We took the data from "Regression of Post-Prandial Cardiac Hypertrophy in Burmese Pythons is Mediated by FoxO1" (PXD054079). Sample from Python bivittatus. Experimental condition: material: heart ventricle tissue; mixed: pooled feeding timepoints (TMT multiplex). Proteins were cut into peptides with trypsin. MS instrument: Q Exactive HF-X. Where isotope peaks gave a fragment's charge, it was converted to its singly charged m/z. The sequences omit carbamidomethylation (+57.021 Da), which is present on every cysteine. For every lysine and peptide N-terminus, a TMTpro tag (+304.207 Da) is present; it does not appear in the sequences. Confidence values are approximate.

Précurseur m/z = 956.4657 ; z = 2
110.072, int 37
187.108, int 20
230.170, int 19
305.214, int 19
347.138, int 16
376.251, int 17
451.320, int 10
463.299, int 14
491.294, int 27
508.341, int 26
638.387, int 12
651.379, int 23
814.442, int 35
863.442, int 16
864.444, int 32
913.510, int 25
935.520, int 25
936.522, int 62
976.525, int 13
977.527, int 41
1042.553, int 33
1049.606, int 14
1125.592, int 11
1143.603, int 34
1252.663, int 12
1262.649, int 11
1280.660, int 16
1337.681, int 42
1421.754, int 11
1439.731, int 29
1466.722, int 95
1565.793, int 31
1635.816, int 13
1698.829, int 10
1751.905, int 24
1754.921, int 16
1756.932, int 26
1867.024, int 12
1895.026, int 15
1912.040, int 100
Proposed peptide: AFQYVETHGEVCPA
Match probability: 0.99
Runners-up: none
Modified residues: only the fixed ones
Error: +0.6 ppm
Backbone bonds with an ion: 11 of 13
Protein match: Thioredoxin-dependent peroxide reductase, mitochondrial (PRDX3, A0A9F2QC88)
Species: Python bivittatus
Peptide ends: one end was not made by the enzyme
Order not shown by the fragments: F2-Q3, P13-A14
Assignments:
m/z 110.072: imm. H
m/z 187.108: y2
m/z 305.214: intact tag
m/z 347.138: y3
m/z 376.251: b1
m/z 651.379: b3
m/z 814.442: b4
m/z 913.510: b5
m/z 1042.553: b6
m/z 1125.592: b7-H2O
m/z 1143.603: b7
m/z 1252.663: a8
m/z 1262.649: b8-H2O
m/z 1280.660: b8
m/z 1337.681: b9
m/z 1466.722: b10
m/z 1565.793: b11